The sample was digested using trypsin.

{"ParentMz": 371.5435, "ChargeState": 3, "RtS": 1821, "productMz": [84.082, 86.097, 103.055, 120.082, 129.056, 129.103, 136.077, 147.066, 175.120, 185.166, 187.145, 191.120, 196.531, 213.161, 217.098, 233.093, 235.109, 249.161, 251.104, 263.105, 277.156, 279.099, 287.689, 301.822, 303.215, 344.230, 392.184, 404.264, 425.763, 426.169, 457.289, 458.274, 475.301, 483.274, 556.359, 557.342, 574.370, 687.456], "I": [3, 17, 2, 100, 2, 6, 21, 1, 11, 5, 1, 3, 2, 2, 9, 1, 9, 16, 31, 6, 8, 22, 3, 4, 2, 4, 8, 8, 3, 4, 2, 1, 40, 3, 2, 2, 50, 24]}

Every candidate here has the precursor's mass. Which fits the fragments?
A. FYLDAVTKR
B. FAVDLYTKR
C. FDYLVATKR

Answer: C

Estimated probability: 0.99
Annotation: y1 = 175.120, y2 = 303.215, y3 = 404.264, y4 = 475.301, y5 = 574.370, y5^2+ = 287.689, y6 = 687.456, y6^2+ = 344.230, y7^2+ = 425.763, y8^2+ = 483.274, b2 = 263.105, b3 = 426.169, y4-18 = 457.289, y4-17 = 458.274, y5-18 = 556.359, y5-17 = 557.342, a2 = 235.109, internal LV-28 = 185.166, internal LV = 213.161, internal YL-28 = 249.161, internal DY-28 = 251.104, internal YL = 277.156, internal DY = 279.099, internal DYL = 392.184, immonium K-17 = 84.082, immonium L/I = 86.097, immonium F = 120.082, immonium Y = 136.077